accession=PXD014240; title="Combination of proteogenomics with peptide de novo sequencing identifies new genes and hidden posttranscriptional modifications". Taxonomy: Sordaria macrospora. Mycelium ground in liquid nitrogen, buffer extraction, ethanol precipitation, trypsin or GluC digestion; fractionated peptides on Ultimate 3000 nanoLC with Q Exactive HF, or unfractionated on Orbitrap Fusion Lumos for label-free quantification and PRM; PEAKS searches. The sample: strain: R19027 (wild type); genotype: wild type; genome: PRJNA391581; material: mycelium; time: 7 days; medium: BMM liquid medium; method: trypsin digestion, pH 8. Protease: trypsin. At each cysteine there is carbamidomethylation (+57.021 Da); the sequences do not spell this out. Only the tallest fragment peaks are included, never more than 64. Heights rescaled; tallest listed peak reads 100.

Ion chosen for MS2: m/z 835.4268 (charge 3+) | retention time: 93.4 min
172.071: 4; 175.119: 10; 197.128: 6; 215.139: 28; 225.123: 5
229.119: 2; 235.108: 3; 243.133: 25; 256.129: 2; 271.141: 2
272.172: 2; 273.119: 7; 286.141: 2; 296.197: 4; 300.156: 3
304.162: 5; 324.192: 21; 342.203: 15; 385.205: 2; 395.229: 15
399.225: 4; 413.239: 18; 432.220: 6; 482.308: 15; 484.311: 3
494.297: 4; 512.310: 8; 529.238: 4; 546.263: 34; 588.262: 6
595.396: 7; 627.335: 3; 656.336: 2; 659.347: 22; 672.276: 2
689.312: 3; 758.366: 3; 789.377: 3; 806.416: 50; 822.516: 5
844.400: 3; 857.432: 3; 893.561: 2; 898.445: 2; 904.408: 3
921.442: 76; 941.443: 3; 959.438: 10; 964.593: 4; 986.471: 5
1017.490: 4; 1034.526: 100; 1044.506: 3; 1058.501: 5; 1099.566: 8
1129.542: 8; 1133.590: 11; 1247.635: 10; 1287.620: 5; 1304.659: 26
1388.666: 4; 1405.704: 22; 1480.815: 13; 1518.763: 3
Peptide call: EIVAVDSTGNLTGNVLDFINQER
Probability: 99%
Competing matches: none close
Mods: none; Calculated monoisotopic mass: 2503.2554 Da; Mass error: +1.2 ppm; Cleavages seen: 18 of 22; Source protein: Protein-tyrosine-phosphatase (SMACR_08874, A0A8S8ZGP9); Residues whose order the peaks leave open: E1-I2, S7-N10
Peak annotations:
* 172.071 = internal GN
* 175.119 = y1
* 215.139 = a2
* 225.123 = b2-H2O
* 229.119 = internal LD
* 243.133 = b2
* 271.141 = internal GNV
* 273.119 = internal TGN
* 286.141 = internal AVD
* 304.162 = y2
* 324.192 = b3-H2O
* 342.203 = b3
* 395.229 = b4-H2O
* 413.239 = b4
* 432.220 = y3
* 484.311 = a5
* 494.297 = b5-H2O
* 512.310 = b5
* 529.238 = y4-NH3
* 546.263 = y4
* 627.335 = b6
* 659.347 = y5
* 806.416 = y6
* 904.408 = y7-NH3
* 921.442 = y7
* 986.471 = b10
* 1017.490 = y8-NH3
* 1034.526 = y8
* 1099.566 = b11
* 1133.590 = y9
* 1247.635 = y10
* 1304.659 = y11
* 1405.704 = y12